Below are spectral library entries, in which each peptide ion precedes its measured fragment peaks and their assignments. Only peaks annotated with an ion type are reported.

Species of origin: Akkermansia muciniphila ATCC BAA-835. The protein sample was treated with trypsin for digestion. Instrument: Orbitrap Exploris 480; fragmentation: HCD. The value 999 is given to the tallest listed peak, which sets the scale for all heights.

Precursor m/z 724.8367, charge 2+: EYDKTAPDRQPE
226.12=153 <int. QP>
244.13=213 <int. DK>
245.11=247 <y2>
265.12=188 <a2>
275.10=72 <b2-18>
390.13=94 <b3-18>
521.27=195 <y9(2+)>
529.27=176 <y4>
536.23=73 <b4>
578.78=151 <y10(2+)>
602.78=55 <b10(2+)>
619.27=139 <b5-18>
637.28=161 <b5>
644.30=51 <y5>
660.32=128 <y11(2+)>
690.31=152 <b6-18>
708.32=132 <b6>
715.83=631 <precursor-18(2+)>
741.35=952 <y6>
812.39=707 <y7>
895.43=98 <y8-18>
913.44=999 <y8>
1041.53=114 <y9>
1156.57=150 <y10>
1186.54=57 <b10-18>
1204.56=93 <b10>
Posterior probability: 0.99

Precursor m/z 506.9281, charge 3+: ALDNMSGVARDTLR
157.13=351 <a2>
175.12=65 <y1>
185.13=100 <b2>
230.08=44 <int. DN>
300.16=22 <b3>
389.25=71 <y3>
444.26=59 <y8(2+)>
487.77=172 <y9(2+)>
553.29=123 <y10(2+)>
601.80=33 <y11-17(2+)>
610.31=361 <y11(2+)>
658.82=51 <y12-18(2+)>
659.32=107 <y12-17(2+)>
667.83=999 <y12(2+)>
714.39=40 <y6-17>
724.37=57 <y13(2+)>
870.47=25 <y8-17>
957.52=35 <y9-17>
Posterior probability: 0.99

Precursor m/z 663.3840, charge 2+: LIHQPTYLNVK
110.07=422 <immonium H>
129.10=239 <y1-18>
147.11=141 <y1>
199.18=107 <a2>
246.18=65 <y2>
266.12=378 <int. HQ>
346.22=78 <b3-18>
360.22=92 <y3>
364.23=416 <b3>
473.30=60 <y4>
492.30=228 <b4>
550.30=475 <y9(2+)>
589.30=84 <int. PTYLN>
606.84=70 <y10(2+)>
654.86=90 <precursor-17(2+)>
688.37=110 <int. PTYLNV>
834.47=999 <y7>
944.52=83 <y8-18>
945.51=208 <y8-17>
962.53=153 <y8>
1080.59=71 <b9>
1099.59=127 <y9>
Posterior probability: 0.99

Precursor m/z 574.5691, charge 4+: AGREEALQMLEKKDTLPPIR
101.07=117 <a2>
104.05=88 <immonium M>
175.12=63 <y1>
241.66=320 <y4(2+)>
364.19=56 <b7(2+)>
385.26=278 <y3>
428.22=98 <b8(2+)>
465.28=43 <y4-17>
482.31=999 <y4>
534.34=63 <y9(2+)>
543.25=107 <b5>
595.39=46 <y5>
598.85=59 <y10(2+)>
614.29=475 <b6>
655.40=133 <y11(2+)>
696.44=61 <y6>
699.38=70 <a7>
720.92=236 <y12(2+)>
727.37=356 <b7>
775.94=47 <y13-18(2+)>
776.43=142 <y13-17(2+)>
784.95=98 <y13(2+)>
811.47=111 <y7>
850.93=41 <b15(2+)>
855.43=213 <b8>
907.48=105 <b16(2+)>
939.56=87 <y8>
986.47=77 <b9>
Posterior probability: 0.99